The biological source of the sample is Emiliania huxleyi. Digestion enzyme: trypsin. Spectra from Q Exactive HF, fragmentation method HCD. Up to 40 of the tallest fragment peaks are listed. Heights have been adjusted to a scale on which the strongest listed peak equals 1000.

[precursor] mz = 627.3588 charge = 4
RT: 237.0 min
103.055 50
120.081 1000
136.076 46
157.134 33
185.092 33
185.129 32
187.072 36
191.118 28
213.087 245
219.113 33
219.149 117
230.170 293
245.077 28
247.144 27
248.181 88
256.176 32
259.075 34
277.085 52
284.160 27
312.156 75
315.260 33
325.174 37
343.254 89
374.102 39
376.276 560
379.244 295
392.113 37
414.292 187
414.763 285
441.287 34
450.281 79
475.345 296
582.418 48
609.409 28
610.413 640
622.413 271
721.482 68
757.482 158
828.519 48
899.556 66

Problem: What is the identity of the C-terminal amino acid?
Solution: Lysine, K.

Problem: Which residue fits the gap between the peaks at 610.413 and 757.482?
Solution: The spacing comes out at 147.069. That corresponds to phenylalanine (F), residue mass 147.068.

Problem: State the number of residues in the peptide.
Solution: A total of 19 residues.

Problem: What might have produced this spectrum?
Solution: (tmt)-IAPVFAALADEM(ox)PDVVFVK(tmt), firm, 99%

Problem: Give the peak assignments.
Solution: 120.081 is imm F; 157.134 is internal AL-CO; 185.092 is internal PD-CO; 185.129 is internal AL; 187.072 is internal AD; 191.118 is internal FA-CO; 213.087 is internal PD; 219.113 is internal FA; 219.149 is internal VF-CO; 230.170 is tag ion; 245.077 is internal DE; 247.144 is internal VF; 259.075 is internal EM(ox)-H2O; 277.085 is internal EM(ox); 312.156 is internal PDV; 315.260 is a1; 343.254 is b1; 374.102 is internal DEM(ox)-H2O; 376.276 is y1; 392.113 is internal DEM(ox); 414.292 is b2; 475.345 is y2; 582.418 is a4; 610.413 is b4; 622.413 is y3; 721.482 is y4; 757.482 is b5; 828.519 is b6; 899.556 is b7

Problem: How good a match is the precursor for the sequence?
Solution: Using the theoretical m/z of 627.3562, one obtains an error of +4.1 ppm.

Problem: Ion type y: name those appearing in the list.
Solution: y1, y2, y3 and y4.

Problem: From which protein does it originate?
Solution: Ubiquitin (EMIHUDRAFT_436615, R1DZ00), residues 189 to 207.